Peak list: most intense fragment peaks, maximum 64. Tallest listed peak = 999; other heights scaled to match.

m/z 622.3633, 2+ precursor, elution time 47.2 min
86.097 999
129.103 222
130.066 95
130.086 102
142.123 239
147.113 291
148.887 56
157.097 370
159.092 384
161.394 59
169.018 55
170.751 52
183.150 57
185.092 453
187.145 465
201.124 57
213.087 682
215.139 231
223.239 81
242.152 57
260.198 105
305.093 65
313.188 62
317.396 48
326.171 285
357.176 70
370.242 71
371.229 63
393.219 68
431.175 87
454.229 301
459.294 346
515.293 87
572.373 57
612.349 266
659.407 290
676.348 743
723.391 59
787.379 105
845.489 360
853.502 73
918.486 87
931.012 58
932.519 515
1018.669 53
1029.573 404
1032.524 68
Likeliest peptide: ITPSWSIAQLK
Confidence in the match: highly likely, 90%
Also possible: nothing close
Modifications: none
Formula: C58H94N14O16
Theoretical neutral mass: 1242.6972 Da
Precursor mass error: +11.9 ppm
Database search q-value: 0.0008
Protein match: CAP-Gly domain-containing protein (SMACR_02414, A0A8S8ZE01)
Residues: 19-29
What each peak is: 86.097 imm L/I; 129.103 y1-H2O; 130.086 y1-NH3; 147.113 y1; 157.097 internal-PS-CO; 159.092 imm W; 185.092 internal-PS; 187.145 a2; 201.124 internal-SI; 215.139 b2; 242.152 internal-QL; 260.198 y2; 313.188 internal-IAQ; 370.242 y3-H2O; 371.229 y3-NH3; 459.294 y4; 515.293 y9 2+; 572.373 y5; 659.407 y6; 845.489 y7; 932.519 y8; 1029.573 y9
Further peaks fit a co-eluting peptide: IPDLQPWM(ox)VK, charge 2, m/z 621.83; its peaks: 326.171 b3; 393.219 y3; 676.348 y5; 1032.524 y8

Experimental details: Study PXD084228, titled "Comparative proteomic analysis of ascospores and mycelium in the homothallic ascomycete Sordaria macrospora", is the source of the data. The sample derives from Sordaria macrospora. Proteolysis was carried out with trypsin. Run on Q Exactive HF, fragmented with HCD.